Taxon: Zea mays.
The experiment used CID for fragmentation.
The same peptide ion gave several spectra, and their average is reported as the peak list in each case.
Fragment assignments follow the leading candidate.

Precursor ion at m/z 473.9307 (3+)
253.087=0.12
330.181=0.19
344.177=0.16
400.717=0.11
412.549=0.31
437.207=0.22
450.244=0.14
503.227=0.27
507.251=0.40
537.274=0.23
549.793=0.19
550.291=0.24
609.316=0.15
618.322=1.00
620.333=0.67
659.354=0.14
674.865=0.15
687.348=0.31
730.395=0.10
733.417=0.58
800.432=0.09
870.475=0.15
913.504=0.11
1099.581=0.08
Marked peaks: 253.087 [internal-HD], 344.177 [b6++], 400.717 [b7++], 412.549 [y10+++], 437.207 [b4], 450.244 [y11+++], 503.227 [internal-HDLH], 507.251 [y4], 537.274 [b9++], 549.793 [y9++], 550.291 [b5], 609.316 [y10-H2O++], 618.322 [y10++], 620.333 [y5], 659.354 [a6], 674.865 [y11++], 687.348 [b6], 733.417 [y6], 800.432 [b7], 870.475 [y7], 913.504 [b8]
Plausible peptides:
1. ALHDLHLLC(+57.02)LSK | confident
PTMs: carbamidomethylation on C9; Elemental formula: C63H106N18O17S; Calculated mass: 1418.7704 Da; Share of listed intensity explained: 94%; Bonds covered: 9 of 11; Order taken from the database: L10-K12